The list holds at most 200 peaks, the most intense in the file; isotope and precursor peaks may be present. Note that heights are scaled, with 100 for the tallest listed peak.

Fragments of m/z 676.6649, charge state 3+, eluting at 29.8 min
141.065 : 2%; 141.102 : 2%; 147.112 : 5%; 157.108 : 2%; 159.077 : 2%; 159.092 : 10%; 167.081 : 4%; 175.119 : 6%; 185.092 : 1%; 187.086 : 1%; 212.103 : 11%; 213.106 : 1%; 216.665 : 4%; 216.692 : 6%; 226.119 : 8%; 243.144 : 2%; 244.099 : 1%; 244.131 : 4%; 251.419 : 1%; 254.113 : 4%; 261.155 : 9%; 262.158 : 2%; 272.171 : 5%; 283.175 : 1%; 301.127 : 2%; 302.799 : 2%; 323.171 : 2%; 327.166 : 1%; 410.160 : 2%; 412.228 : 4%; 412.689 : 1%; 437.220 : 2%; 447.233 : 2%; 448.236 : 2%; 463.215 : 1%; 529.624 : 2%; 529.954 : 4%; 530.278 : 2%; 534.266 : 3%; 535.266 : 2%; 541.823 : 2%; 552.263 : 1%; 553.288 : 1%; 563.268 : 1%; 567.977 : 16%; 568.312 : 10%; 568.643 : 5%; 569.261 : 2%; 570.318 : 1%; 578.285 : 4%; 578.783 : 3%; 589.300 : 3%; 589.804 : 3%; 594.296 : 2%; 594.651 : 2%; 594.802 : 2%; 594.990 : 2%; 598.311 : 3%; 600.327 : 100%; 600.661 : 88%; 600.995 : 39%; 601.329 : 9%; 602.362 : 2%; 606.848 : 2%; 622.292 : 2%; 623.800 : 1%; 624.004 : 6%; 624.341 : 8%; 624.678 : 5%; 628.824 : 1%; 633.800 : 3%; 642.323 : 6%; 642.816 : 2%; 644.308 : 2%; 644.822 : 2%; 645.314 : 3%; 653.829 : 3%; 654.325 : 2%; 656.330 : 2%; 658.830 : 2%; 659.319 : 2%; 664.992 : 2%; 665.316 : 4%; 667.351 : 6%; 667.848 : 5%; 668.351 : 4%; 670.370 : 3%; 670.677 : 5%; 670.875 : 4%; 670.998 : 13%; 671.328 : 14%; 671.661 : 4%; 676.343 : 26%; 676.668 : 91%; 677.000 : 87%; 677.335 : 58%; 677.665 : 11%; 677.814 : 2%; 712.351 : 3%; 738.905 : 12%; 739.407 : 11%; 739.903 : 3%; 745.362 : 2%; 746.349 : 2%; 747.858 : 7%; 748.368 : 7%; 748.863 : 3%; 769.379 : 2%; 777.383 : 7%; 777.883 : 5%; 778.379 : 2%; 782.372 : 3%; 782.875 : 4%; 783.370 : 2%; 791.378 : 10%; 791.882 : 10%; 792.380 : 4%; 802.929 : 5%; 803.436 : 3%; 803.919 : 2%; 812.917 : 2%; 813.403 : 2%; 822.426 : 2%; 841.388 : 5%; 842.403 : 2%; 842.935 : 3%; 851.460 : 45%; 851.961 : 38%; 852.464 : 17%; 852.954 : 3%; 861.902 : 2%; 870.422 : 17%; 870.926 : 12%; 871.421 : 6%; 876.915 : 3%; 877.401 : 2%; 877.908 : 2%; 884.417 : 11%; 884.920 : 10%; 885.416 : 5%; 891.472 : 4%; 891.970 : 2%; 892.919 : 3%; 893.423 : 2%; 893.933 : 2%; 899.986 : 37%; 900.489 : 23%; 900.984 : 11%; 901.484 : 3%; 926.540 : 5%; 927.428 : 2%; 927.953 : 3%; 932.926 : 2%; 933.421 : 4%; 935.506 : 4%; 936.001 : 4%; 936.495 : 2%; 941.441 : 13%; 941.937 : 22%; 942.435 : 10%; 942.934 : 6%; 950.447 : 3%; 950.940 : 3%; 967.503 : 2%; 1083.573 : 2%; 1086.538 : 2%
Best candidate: RSPAWNETGRQPNSWNK (0.99)
Monoisotopic mass: 2026.9722 Da; Mass error: +0.3 ppm; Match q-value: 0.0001; Species: Mus musculus; Neutral mass: 2026.973 Da
Peak assignments: 676.668: p³⁺ | 677.000: p³⁺+i | 677.335: p³⁺+2i | 941.937: b16²⁺+i | 671.328: p-NH3³⁺+i | 941.441: b16²⁺ | 670.998: p-NH3³⁺ | 884.417: b15²⁺ | 677.665: p³⁺+3i | 884.920: b15²⁺+i | 791.378: b14²⁺ | 791.882: b14²⁺+i | 159.092: immonium W | 942.435: b16²⁺+2i | 261.155: y2 | 747.858: b13²⁺ | 642.323: b11²⁺ | 942.934: b16²⁺+3i | 841.388: b7 | 147.112: y1 | 885.416: b15²⁺+2i | 578.285: b10²⁺ | 782.875: b14-NH3²⁺ | 412.228: b4 | 244.131: y2-NH3 | 792.380: b14²⁺+2i | 933.421: b16-NH3²⁺+i | 671.661: p-NH3³⁺+2i | 782.372: b14-H2O²⁺ | 598.311: b5 | 892.919: y15²⁺ | 534.266: y4 | 712.351: b6 | 633.800: b11-NH3²⁺ | 578.783: b10²⁺+i | 447.233: y3 | 927.428: y16-H2O²⁺ | 594.296: y10²⁺ | 893.423: y15²⁺+i | 594.802: y10²⁺+i | 437.220: y7²⁺ | 932.926: b16-NH3²⁺ | 813.403: a7 | 745.362: y6 | 262.158: y2+i | 783.370: b14-NH3²⁺+i | 658.830: y11²⁺ | 1086.538: y9 | 535.266: y4+i | 243.144: y2-H2O | 563.268: y14³⁺ | 463.215: b8-NH3²⁺ | 570.318: a5 | 412.689: b7-NH3²⁺

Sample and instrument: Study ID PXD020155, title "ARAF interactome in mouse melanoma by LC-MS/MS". The sample was taken from Mus musculus. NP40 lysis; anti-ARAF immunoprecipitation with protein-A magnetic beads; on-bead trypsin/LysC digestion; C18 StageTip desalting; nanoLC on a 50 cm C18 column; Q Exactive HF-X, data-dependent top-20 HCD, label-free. Experimental condition: strain: NRAS-mutated mouse melanoma cells; material: cultured melanoma cells; medium: HAM F-12 with 10% fetal bovine serum; extract: anti-ARAF immunoprecipitation, on-bead tryptic digest. Peptides were generated by digestion with trypsin. Recorded with HCD fragmentation (instrument: Q Exactive HF-X).